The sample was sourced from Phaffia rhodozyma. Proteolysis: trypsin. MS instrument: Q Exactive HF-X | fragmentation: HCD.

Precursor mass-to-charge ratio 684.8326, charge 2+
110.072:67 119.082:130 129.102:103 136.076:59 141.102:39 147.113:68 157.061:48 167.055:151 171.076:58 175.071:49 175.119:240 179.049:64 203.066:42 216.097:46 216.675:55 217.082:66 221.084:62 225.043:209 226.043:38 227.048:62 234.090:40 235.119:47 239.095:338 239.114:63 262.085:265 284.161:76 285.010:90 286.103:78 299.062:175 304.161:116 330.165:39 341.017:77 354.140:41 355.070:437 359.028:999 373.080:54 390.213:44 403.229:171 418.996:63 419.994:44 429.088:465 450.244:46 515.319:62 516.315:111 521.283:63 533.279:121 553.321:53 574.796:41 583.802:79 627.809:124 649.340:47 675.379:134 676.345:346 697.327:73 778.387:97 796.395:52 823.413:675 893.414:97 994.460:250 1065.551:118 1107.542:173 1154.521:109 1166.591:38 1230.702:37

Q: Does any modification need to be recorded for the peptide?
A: Yes. Present: a diglycine remnant of ubiquitin on K4 and carbamidomethylation on C6.

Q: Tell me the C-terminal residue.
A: Arginine (R).

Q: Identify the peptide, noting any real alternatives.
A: DSTK[GG]FC[Carbamidomethyl]IVER
Confidence: secure
Next best: n/a

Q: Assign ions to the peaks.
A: a2 175.071 | y1 175.119 | b2 203.066 | b3-18 286.103 | y2 304.161 | y5-17^2 330.165 | y3 403.229 | y4 516.315 | y7^2 533.279 | y8-18^2 574.796 | y8^2 583.802 | y5 676.345 | y6 823.413 | y7 1065.551 | y8 1166.591